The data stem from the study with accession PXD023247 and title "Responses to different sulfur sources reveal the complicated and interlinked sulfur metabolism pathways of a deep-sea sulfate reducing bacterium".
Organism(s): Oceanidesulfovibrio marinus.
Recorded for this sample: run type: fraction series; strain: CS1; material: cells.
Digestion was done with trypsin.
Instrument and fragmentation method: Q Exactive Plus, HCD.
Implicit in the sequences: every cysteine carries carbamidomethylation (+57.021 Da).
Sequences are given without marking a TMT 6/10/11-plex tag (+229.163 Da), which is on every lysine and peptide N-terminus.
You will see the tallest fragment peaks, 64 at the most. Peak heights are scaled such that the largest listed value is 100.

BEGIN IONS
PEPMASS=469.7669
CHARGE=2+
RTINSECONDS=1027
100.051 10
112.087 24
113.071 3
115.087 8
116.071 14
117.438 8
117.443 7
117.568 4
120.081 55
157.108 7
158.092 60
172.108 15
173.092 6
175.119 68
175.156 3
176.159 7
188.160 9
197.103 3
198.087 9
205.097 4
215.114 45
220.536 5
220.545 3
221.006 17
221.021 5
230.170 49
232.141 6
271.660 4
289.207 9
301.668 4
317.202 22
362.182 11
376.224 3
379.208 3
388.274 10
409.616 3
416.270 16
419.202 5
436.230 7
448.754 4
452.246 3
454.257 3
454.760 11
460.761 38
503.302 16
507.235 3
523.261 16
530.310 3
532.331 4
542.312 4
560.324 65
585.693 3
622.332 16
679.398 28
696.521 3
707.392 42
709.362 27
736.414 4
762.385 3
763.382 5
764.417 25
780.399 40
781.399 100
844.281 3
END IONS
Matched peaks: y(1) +R (175.119); y(2) +G (232.141); y(3) +F (379.208); y(4) +G (436.230); y(5) +S (523.261); y(6) +V (622.332); b(1) +S (317.202); b(2) +V (416.270); b(3) +S (503.302); b(4) +G (560.324); b(5) +F (707.392); b(6) +G (764.417); y(1)-18 (157.108); y(1)-17 (158.092); y(2)-17 (215.114); y(3)-17 (362.182); y(4)-17 (419.202); b(4)-18 (542.312); a(1) (289.207); a(2) (388.274); a(4) (532.331); a(5) (679.398); a(6) (736.414); prec-18^2+ (460.761); int(GF) (205.097); imm. R-17 (112.087); imm. F (120.081); whole tag (230.170)
Candidate: SVSGFGR
Confidence: almost certain, 99%
Theoretical neutral mass: 937.5184 Da
Mass error: +0.9 ppm
Explained intensity: 65%
Bond coverage: 6 of 6
Precursor neutral mass: 937.519 Da
Residues the ladder does not order: none